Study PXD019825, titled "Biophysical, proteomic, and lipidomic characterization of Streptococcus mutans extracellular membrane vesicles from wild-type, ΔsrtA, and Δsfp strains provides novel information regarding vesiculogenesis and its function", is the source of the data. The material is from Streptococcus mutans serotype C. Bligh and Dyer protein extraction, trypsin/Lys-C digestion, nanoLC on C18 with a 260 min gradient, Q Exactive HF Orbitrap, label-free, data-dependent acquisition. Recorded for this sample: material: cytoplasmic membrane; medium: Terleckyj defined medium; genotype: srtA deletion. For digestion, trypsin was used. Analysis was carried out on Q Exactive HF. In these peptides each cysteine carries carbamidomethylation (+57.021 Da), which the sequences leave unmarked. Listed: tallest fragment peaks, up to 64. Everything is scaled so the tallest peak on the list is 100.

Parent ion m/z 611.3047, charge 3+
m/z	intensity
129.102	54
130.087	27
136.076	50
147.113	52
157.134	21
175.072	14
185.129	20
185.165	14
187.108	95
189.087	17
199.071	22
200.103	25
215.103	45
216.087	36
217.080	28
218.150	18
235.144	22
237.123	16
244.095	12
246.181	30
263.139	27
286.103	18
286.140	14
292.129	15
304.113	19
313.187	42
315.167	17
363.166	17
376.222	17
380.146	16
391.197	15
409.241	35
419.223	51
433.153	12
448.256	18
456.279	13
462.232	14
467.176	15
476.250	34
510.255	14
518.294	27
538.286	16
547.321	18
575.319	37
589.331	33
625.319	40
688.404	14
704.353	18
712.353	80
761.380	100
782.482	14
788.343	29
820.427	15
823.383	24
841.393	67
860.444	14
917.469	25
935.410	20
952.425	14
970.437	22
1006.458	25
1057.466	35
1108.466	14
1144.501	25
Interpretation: LAQYVLSSEESSEYVK (confident, 99%)
Modifications: none
Molecular formula: C81H126N18O30
Precursor error: +1.9 ppm
Matched intensity: 51%
Bonds covered: 14 of 15
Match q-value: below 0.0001
Order not shown by the fragments: L1-A2
Fragment matches: y6 712.353 | y7 841.393 | y1-H2O 129.102 | y1 147.113 | Imm-Y 136.076 | b3 313.187 | y5 625.319 | b5 575.319 | y9 1057.466 | y3 409.241 | b4 476.250 | y2 246.181 | y1-NH3 130.087 | y10 1144.501 | y7-H2O 823.383 | y8 970.437 | a2 157.134 | b2 185.129 | int(SSE) 304.113 | a4 448.256 | int(SSE-H2O) 286.103 | a5 547.321 | int(YVL) 376.222 | int(AQY) 363.166 | int(SEY) 380.146 | y4 538.286 | int(QYV) 391.197 | int(SSEY) 467.176 | int(AQYV) 462.232 | y8-H2O 952.425 | b6 688.404
Probably co-isolated: VDKIVLNMGVGDAVSNAK/3 at m/z 610.66, with b2 215.103 | y2 218.150 | y4 419.223 | b4 456.279 | y5 518.294 | y6 589.331 | y7 704.353 | y8 761.380 | b7 782.482 | y9 860.444 | y10 917.469